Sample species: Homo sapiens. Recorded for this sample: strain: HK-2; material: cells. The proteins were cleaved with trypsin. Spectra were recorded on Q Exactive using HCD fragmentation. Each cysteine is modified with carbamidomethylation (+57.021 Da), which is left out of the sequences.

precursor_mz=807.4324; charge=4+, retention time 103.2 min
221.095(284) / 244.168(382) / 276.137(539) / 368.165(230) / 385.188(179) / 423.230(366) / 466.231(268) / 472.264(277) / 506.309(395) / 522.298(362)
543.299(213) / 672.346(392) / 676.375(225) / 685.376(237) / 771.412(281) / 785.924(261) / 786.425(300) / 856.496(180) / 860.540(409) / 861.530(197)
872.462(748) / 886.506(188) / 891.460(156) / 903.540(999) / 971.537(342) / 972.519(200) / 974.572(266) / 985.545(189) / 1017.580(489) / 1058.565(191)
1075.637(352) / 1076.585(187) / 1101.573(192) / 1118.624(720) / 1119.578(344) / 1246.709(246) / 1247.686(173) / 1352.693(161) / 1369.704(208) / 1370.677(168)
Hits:
1. KYTLPPGVDPTQVSSSLSPEGTLTVEAPMPK, probability 0.90
PTMs: none; Formula: C143H232N34O48S; Bond coverage: 12 of 30; Precursor neutral mass: 3225.700 Da
What each peak is: y8 872.462; b4 506.309; y6 672.346; y2 244.168; y22-18^2+ 1119.578; b9 971.537; b15^2+ M+1 786.425; y7 771.412; y4 472.264; internal PPGVD 466.231; b15^2+ 785.924; y5 543.299; y13 1369.704; y9 985.545; b8 856.496; y13-17 1352.693